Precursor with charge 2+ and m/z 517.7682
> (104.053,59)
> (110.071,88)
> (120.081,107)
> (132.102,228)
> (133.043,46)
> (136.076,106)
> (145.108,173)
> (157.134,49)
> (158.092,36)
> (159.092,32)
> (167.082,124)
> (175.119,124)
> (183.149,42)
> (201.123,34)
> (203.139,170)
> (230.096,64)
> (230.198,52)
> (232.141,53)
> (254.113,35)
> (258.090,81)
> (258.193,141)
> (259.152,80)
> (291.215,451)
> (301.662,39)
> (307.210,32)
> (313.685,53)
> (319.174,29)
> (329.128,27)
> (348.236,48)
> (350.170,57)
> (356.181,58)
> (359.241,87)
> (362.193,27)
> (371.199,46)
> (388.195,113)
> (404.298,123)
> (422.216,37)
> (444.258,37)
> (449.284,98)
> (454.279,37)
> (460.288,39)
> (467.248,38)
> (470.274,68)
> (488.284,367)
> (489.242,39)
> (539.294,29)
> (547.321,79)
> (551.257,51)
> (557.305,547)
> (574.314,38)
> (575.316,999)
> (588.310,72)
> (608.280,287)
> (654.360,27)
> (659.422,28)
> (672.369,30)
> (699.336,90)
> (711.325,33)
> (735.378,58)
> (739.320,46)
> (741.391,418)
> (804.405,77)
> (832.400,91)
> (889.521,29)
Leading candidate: [+144.1021]-LTESPC[+57.0215]AL, firm, 99%
PTMs: an iTRAQ 4-plex tag on the N-terminus and carbamidomethylation on C6 | Theoretical neutral mass: 1033.5236 Da | Mass error: -1.7 ppm | Explained intensity: 49% | Bonds covered: 7 of 7 | Protein match: Endoplasmin (Hsp90b1, P08113) | Organism: Mus musculus | Precursor neutral mass: 1033.522 Da | Residues whose order the peaks leave open: none
Marked peaks: {"y1": 132.102, "imm C(cam)": 133.043, "cleaved tag": 145.108, "y2": 203.139, "internal-PC[+57.0215]-CO": 230.096, "a1": 230.198, "internal-PC[+57.0215]": 258.090, "b1": 258.193, "internal-PC[+57.0215]A": 329.128, "b2": 359.241, "a3": 460.288, "b3-H2O": 470.274, "b3": 488.284, "a4": 547.321, "b4-H2O": 557.305, "b4": 575.316, "b5-H2O": 654.360, "b5": 672.369, "a6": 804.405, "b6": 832.400}

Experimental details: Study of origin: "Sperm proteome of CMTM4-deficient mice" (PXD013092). The sample comes from Mus musculus. Conditions of this sample: material: sperm; itraq mix: Cmtm4 knockout and wild type. Enzyme used for proteolysis: trypsin. Data acquired on Q Exactive.